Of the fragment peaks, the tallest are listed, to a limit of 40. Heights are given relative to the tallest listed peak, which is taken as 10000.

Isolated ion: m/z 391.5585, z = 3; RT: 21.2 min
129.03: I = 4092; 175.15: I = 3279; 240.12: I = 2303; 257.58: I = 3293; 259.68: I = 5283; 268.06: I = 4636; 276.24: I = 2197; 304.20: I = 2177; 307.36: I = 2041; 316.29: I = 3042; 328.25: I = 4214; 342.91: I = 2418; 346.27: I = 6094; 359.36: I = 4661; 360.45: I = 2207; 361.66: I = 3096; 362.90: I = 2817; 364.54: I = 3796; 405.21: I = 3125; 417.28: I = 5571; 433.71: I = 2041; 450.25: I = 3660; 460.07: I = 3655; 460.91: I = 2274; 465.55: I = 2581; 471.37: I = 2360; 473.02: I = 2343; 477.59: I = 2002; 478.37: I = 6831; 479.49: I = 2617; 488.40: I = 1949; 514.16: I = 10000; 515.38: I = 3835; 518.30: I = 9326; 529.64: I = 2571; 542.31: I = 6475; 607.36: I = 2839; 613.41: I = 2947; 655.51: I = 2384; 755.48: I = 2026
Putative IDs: {"AKAEAALTAAQK": "99%"}
Modifications: none; Elemental formula: C50H89N15O17; Calculated monoisotopic mass: 1171.6561 Da; Precursor mass error: -2.1 ppm; Cleavages seen: 7 of 11; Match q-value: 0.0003; Precursor neutral mass: 1171.654 Da
Identified fragments: 514.16 = b11^2, 518.30 = y5, 542.31 = b6, 346.27 = y3, 417.28 = y4, 259.68 = y5^2, 328.25 = b7^2 or y3-18, 129.03 = y1-18, 450.25 = b10^2, 316.29 = y6^2, 613.41 = y6-18, 342.91 = y7-18^2, 655.51 = b7, 471.37 = b5, 307.36 = y6-18^2, 755.48 = y8-18

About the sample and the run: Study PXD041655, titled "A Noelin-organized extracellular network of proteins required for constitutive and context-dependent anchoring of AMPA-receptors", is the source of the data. Organisms in this study: Mus musculus and Rattus norvegicus. Recorded for this sample: method: Orbitrap Elite, nanoLC-MS/MS, CID top-10, positive; genotype: Noelin-1/2/3 triple knockout; treatment: affinity purification with anti-GluA1-4 antibody mix. Proteolysis was carried out with trypsin. The fragmentation method was CID. Expect fragment mass errors of up to 0.5 m/z.